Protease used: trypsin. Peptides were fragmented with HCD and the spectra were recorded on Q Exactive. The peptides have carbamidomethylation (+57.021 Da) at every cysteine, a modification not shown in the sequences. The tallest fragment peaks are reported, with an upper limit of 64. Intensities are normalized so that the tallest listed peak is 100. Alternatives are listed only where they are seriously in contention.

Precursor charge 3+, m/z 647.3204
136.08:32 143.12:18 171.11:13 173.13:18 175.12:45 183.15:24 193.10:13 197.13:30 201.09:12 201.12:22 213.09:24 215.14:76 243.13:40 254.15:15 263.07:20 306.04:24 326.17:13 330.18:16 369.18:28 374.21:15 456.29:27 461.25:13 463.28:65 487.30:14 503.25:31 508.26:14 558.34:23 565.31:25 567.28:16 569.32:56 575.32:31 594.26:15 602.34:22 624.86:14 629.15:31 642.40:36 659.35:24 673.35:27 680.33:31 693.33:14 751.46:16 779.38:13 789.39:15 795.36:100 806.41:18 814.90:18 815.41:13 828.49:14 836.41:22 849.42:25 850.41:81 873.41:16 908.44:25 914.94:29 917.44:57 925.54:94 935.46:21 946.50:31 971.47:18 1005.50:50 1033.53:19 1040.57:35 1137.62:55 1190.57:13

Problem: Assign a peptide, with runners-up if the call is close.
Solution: ELVEAHAGQPLN(deam)DYNLR
P(correct): 99%

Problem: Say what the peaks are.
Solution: 136.08 imm(Y), 175.12 y1+, 215.14 a2+, 243.13 b2+, 326.17 internal PLN(deam), 503.25 y8++, 565.31 y4+, 567.28 y9++, 680.33 y5+, 789.39 b8-H2O+, 795.36 y6+, 849.42 y15++, 908.44 y7+, 917.44 b9-H2O+, 935.46 b9+, 1005.50 y8+, 1190.57 y10+

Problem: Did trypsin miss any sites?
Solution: There are none.

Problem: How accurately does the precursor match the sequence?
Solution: That is an error of -2.2 ppm, since the calculated m/z is 647.3218.

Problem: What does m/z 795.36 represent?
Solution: m/z 795.36, ion y6+, the last 6 residues (NDYNLR), charge 1+.